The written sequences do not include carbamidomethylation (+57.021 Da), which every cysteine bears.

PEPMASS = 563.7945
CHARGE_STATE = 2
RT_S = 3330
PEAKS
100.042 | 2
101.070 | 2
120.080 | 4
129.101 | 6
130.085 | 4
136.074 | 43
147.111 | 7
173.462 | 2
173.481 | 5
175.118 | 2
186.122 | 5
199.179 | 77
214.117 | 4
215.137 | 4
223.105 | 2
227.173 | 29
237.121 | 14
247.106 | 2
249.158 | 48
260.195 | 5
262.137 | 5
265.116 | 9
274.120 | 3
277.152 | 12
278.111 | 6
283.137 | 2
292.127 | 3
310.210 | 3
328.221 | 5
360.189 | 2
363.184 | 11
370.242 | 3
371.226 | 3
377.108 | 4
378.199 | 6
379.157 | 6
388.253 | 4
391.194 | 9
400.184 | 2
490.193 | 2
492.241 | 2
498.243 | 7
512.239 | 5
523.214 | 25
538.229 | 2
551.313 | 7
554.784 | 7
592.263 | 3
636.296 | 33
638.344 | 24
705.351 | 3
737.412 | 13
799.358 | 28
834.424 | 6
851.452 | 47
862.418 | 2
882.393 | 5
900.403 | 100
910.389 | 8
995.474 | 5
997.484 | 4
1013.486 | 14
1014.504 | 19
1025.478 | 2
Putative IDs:
1. LLTYLCTDK: 99%
Modifications: only the fixed ones
Error: +0.4 ppm
Backbone bonds with an ion: 8 of 8
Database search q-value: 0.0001
Observed mass: 1125.574 Da
Annotated peaks:
ion	m/z
y1-18	129.101
y1-17	130.085
Imm-Y	136.074
y1	147.111
a2	199.179
int. LT	215.137
b2	227.173
int. TY-28	237.121
int. TY-18	247.106
y2	262.137
int. TY	265.116
int. LC	274.120
b3-18	310.210
b3	328.221
int. LTY-18	360.189
y3	363.184
int. CTD	377.108
int. LTY	378.199
y6^2	400.184
int. LCTD	490.193
y8-18^2	498.243
y4	523.214
int. TYLC	538.229
prec-18^2	554.784
y5	636.296
y6	799.358
y7-18	882.393
y7	900.403
y8-18	995.474
y8	1013.486
Probably co-isolated: LYNVSYQLK (2+), giving y2 260.195, b2 277.152, y3 388.253, b3 391.194, y4 551.313, y5 638.344, y6 737.412, y7 851.452

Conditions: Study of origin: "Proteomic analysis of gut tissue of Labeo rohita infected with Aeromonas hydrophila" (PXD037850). The sample analysed here came from Labeo rohita. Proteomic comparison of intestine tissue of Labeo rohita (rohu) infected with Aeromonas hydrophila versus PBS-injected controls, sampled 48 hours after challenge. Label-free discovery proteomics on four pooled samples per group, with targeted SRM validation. Sample conditions: material: intestine tissue; treatment: vehicle (PBS injection); time: 48 hours post infection. The digestion used trypsin. For these measurements the instrument was Orbitrap Fusion and fragmentation was done by HCD.